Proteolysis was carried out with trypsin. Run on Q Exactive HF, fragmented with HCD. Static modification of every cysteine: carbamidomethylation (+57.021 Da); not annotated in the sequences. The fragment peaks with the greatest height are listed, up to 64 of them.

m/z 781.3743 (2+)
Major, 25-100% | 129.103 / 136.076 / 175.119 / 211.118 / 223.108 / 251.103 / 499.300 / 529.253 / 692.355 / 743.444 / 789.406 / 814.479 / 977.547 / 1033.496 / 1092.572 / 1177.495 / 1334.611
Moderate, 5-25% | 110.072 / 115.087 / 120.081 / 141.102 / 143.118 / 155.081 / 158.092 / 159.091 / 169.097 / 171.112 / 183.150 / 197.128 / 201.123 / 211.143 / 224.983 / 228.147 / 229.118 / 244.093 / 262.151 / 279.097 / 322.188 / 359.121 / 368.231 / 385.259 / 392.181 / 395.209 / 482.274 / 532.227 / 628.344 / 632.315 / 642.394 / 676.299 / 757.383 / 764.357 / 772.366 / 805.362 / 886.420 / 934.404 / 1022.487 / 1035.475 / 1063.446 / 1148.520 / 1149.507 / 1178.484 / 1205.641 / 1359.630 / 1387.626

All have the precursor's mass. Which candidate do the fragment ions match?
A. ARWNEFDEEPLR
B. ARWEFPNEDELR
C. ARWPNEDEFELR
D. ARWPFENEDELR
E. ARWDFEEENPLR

Select E (ARWDFEEENPLR). How many b and y ions does each candidate match? 7 for A, 5 for B, 5 for C, 5 for D and 17 for E.

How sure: 99%
Identified fragments: 120.081 -> imm F; 158.092 -> y1-NH3; 159.091 -> imm W; 175.119 -> y1; 183.150 -> int. PL-CO; 211.118 -> b2-NH3; 211.143 -> int. PL; 228.147 -> b2; 244.093 -> int. EN; 368.231 -> y3-NH3; 385.259 -> y3; 482.274 -> y4-NH3; 499.300 -> y4; 529.253 -> b4; 532.227 -> b8 2+; 628.344 -> y5; 757.383 -> y6; 772.366 -> precursor-H2O 2+; 805.362 -> b6; 886.420 -> y7; 934.404 -> b7; 1033.496 -> y8; 1063.446 -> b8; 1148.520 -> y9; 1177.495 -> b9; 1334.611 -> y10; 1359.630 -> a11; 1387.626 -> b11